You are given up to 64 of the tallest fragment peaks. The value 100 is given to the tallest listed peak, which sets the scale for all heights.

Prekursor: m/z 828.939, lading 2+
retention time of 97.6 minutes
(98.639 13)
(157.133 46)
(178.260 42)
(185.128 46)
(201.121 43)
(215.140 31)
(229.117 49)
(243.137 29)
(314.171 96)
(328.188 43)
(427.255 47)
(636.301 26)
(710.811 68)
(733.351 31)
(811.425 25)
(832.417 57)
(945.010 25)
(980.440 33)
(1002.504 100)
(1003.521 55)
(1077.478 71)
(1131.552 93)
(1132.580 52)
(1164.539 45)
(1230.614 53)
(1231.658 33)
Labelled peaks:
mz,ion
157.133,a_2
185.128,b_2
201.121,int VE-28
229.117,int VE
314.171,b_3
328.188,int IVD
427.255,b_4
733.351,y_6
832.417,y_7
1002.504,y_9
1131.552,y_10
1230.614,y_11
Proposed peptide: AIELVEGIVDEDNLK [99%]
Molecular formula: C72H121N17O27; Explained intensity: 56%; Bonds covered: 7 of 14; Order not fixed by the main ion series: A1-I2, G7-I8, D10-K15

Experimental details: Conditions of this sample: organism: Saccharomyces cerevisiae. The peptides come from proteins digested with trypsin. Fragmentation method: HCD.